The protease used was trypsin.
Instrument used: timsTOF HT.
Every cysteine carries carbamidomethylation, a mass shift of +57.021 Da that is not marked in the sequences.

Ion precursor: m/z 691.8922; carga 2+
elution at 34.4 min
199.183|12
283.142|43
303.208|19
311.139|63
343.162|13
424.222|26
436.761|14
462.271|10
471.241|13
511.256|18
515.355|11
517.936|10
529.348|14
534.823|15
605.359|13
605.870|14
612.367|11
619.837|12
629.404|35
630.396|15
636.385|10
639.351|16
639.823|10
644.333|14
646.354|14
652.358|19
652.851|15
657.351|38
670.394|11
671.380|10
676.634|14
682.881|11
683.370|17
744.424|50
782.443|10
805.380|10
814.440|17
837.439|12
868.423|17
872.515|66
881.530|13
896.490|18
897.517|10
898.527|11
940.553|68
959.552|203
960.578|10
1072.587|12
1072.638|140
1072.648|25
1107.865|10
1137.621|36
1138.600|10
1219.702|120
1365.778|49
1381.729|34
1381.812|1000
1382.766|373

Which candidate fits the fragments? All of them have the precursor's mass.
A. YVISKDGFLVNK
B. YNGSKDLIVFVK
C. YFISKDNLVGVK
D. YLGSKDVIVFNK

Answer C: YFISKDNLVGVK. The b and y ion matches total 1 for A, 1 for B, 14 for C and 1 for D.

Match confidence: 0.99
Ion assignments:
* 283.142 = a2
* 303.208 = y3
* 311.139 = b2
* 343.162 = DNL internal
* 424.222 = b3
* 436.761 = y8++
* 511.256 = b4
* 515.355 = y5
* 612.367 = y6-NH3
* 629.404 = y6
* 639.351 = b5
* 682.881 = parent-H2O++
* 683.370 = parent-NH3++
* 744.424 = y7
* 868.423 = b7
* 872.515 = y8
* 959.552 = y9
* 1072.638 = y10
* 1219.702 = y11
* 1382.766 = parent